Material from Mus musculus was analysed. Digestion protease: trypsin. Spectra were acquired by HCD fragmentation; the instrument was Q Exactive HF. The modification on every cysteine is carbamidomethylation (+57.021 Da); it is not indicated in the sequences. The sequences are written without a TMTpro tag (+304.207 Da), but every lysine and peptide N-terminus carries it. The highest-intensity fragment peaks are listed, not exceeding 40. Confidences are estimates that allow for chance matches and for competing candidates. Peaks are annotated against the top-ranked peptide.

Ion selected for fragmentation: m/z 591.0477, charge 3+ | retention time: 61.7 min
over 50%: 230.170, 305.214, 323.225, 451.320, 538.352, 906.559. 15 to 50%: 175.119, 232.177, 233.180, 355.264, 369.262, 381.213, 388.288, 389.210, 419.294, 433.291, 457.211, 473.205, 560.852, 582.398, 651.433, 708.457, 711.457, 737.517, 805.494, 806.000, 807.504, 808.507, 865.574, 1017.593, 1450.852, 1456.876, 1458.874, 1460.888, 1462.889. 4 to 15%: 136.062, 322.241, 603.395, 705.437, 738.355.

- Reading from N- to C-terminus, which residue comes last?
  The residue is lysine (K).

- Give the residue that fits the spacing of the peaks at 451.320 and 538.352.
  gap=87.032; residue=serine (S); residue mass=87.032

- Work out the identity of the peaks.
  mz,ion
305.214,tag ion
369.262,b1++
433.291,b2++
451.320,y1
538.352,y2
560.852,b5++
651.433,y3
708.457,y4
737.517,b1
865.574,b2
906.559,y6
1017.593,y7-NH3

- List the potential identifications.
  KQPTGLSK (confidence 99%)